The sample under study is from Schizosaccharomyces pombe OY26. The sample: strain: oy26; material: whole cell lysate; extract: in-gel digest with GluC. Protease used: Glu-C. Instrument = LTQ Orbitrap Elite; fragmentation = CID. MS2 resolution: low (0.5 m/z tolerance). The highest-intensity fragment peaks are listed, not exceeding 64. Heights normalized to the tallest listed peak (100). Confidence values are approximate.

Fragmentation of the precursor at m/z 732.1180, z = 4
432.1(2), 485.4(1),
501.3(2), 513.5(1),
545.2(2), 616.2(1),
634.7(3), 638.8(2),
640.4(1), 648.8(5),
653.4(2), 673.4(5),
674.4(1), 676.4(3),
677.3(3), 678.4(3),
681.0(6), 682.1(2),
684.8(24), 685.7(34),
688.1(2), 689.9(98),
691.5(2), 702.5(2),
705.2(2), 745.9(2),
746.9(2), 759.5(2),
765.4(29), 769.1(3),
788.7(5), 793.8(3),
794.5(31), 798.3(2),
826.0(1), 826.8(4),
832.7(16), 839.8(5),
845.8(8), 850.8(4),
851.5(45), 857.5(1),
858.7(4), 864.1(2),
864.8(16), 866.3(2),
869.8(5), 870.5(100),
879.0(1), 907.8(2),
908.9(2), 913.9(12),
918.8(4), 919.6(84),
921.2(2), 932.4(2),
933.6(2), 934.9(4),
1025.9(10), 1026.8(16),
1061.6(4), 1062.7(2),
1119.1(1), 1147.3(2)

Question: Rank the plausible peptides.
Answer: GIFGGNSGNAPSSEDKKSIFMKQIRQE - very high

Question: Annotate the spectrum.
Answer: 673.4: y5 | 674.4: y5 13C | 684.8: y17+++ | 765.4: y20+++ | 794.5: y21+++ or b23+++ | 851.5: y23+++ | 870.5: y24+++ | 919.6: y25+++ | 1025.9: y17++

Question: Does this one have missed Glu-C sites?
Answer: 1: after E14.

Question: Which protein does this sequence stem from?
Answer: Mitochondrial import inner membrane translocase subunit tim13 (tim13, Q10481), residues 2 to 28.